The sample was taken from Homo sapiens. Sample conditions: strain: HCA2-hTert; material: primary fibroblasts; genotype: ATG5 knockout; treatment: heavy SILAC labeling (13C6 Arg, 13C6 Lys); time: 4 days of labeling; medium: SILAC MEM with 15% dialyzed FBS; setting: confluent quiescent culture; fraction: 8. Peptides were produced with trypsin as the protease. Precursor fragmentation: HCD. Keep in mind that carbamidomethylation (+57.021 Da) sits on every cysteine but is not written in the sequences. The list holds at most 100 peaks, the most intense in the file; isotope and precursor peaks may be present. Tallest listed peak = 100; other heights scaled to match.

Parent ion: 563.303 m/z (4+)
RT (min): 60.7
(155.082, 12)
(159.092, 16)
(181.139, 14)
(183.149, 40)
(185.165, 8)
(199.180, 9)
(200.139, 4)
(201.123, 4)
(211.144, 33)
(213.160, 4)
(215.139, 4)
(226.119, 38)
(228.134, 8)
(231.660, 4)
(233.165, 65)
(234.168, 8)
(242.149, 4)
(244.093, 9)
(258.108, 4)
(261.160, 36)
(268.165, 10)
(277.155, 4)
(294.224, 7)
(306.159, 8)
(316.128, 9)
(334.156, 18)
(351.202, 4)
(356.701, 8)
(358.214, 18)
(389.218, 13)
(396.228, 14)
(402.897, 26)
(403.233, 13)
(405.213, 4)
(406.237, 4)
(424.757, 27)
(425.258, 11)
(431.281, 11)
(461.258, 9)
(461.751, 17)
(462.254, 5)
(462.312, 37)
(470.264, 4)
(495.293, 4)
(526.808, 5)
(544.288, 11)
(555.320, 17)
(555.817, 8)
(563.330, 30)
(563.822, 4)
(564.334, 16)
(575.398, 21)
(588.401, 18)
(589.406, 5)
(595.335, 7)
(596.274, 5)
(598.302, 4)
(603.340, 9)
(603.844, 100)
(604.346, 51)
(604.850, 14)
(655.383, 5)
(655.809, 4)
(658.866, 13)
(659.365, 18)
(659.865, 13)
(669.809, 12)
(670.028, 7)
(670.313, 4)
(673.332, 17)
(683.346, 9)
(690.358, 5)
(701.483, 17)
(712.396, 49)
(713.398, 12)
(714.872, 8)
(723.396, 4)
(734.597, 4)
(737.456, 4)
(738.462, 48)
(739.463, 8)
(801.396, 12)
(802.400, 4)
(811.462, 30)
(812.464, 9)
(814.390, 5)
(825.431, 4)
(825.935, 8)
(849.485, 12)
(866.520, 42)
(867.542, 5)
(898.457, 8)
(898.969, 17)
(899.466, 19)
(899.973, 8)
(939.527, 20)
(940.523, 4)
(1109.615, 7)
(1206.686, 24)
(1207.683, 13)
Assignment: GSVPLFWEQPGLQVGSHR[Deamidated]VR
Match confidence: 0.85
Molecular formula: C102H156N30O28; Share of listed intensity explained: 47%; Bonds covered: 10 of 19; Species: Homo sapiens; Neutral mass: 2249.183 Da; Stretches of unproven order: G1-L5, W7-Q9, S16-H17, R18-R20
Peak identities: 431.28 (y3+), 655.38 (y5+), 712.40 (y6+), 356.70 (y6++), 811.46 (y7+), 406.24 (y7++), 939.53 (y8+), 470.26 (y8++), 526.81 (y9++), 1109.62 (y10+), 555.32 (y10++), 1206.69 (y11+), 603.84 (y11++), 402.90 (y11+++), 825.43 (y14++), 898.97 (y15++), 461.26 (y8-H2O++), 461.75 (y8-NH3++), 595.34 (y11-NH3++), 658.87 (y12-H2O++), 659.37 (y12-NH3++), 723.40 (y13-H2O++), 226.12 (b3-H2O+), 898.46 (b8-H2O+), 358.21 (internal PLF), 396.23 (internal QPGL), 801.40 (internal PLFWEQ), 159.09 (imm(W)), 403.23 (y11+++ 13C), 462.25 (y8-NH3++ 13C), 555.82 (y10++ 13C), 604.35 (y11++ 13C), 604.85 (y11++ 13C2), 659.87 (y12-NH3++ 13C), 713.40 (y6+ 13C), 802.40 (internal PLFWEQ 13C), 812.46 (y7+ 13C), 899.47 (y15++ 13C), 899.97 (y15++ 13C2), 940.52 (y8+ 13C), 1207.68 (y11+ 13C)